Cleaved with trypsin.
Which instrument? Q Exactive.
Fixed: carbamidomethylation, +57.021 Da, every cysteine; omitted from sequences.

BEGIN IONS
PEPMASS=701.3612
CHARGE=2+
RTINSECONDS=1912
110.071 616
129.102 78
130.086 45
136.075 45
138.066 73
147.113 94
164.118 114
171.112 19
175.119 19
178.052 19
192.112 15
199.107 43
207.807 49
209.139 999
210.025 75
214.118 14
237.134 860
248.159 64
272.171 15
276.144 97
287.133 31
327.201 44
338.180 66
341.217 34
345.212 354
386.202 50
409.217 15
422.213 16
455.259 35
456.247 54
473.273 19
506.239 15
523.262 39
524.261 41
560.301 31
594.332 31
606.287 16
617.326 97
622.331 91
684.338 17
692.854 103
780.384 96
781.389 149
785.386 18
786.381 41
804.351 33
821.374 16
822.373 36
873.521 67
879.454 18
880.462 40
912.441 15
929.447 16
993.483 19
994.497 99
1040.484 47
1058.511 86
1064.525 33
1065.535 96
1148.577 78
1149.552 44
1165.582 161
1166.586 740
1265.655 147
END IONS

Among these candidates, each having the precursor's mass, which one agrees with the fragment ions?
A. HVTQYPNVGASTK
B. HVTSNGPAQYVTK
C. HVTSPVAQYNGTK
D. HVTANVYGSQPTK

D, peptide HVTANVYGSQPTK. Looking at matched b and y ions, we get 6 for A, 6 for B, 8 for C and 18 for D.

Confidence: firm
Peaks accounted for: 209.14: a2; 237.13: b2; 110.07: immonium H; 345.21: y3; 1165.58: y11; 692.85: precursor-NH3 2+; 617.33: y6; 780.38: y7; 147.11: y1; 622.33: b6; 129.10: y1-H2O; 338.18: b3; 248.16: y2; 456.25: y4-NH3; 386.20: int VTAN; 1040.48: b10-NH3; 130.09: y1-NH3; 136.08: immonium Y; 327.20: y3-H2O; 199.11: int PT; 524.26: y10-NH3 2+; 523.26: b5; 455.26: y4-H2O; 1064.53: y10; 287.13: int TAN; 560.30: y5; 594.33: a6; 171.11: int PT-CO; 473.27: y4; 993.48: y9; 785.39: b7; 879.45: y8; 929.45: b9; 506.24: b5-NH3; 409.22: b4; 214.12: int NV